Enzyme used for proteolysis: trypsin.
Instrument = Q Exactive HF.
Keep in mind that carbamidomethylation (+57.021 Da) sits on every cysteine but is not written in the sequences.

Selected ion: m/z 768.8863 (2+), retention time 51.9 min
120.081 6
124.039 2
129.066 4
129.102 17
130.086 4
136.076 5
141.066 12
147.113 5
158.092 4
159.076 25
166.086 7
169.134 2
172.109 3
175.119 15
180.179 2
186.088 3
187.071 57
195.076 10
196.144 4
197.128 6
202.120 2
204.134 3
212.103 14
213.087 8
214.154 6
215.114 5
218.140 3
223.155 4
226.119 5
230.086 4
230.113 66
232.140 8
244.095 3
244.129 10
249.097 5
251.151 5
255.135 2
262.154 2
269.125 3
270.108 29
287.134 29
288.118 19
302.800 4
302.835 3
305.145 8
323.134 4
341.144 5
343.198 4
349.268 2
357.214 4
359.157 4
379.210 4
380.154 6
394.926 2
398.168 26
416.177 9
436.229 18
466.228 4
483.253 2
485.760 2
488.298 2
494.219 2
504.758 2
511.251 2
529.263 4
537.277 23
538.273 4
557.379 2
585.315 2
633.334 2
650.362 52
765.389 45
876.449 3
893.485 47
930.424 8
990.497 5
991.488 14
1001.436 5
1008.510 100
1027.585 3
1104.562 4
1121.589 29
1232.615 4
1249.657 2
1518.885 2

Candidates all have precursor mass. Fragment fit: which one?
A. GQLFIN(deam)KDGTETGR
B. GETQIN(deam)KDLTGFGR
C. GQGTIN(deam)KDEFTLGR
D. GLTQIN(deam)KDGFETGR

The answer is B.

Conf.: 98%
What each peak is: y9 at 1008.510 | internal TQ at 230.113 | b2 at 187.071 | y6 at 650.362 | y8 at 893.485 | y7 at 765.389 | y10 at 1121.589 | b3-H2O at 270.108 | b4-H2O at 398.168 | a2 at 159.076 | y5 at 537.277 | b3 at 288.118 | y4 at 436.229 | y1 at 175.119 | y9-NH3 at 991.488 | internal TQ-H2O at 212.103 | internal N(deam)K at 244.129 | b4 at 416.177 | y2 at 232.140 | imm. F at 120.081 | internal ETQ-H2O at 341.144 | y9-H2O at 990.497 | y2-NH3 at 215.114 | y1-NH3 at 158.092 | b5 at 529.263 | internal ETQ at 359.157 | internal IN(deam)K at 357.214 | y10-NH3 at 1104.562 | y11-NH3 at 1232.615 | internal TQI at 343.198 | y3 at 379.210 | y8-NH3 at 876.449 | internal TQ-CO at 202.120 | y11 at 1249.657 | y9²⁺ at 504.758 | b5-H2O at 511.251 | y6-NH3 at 633.334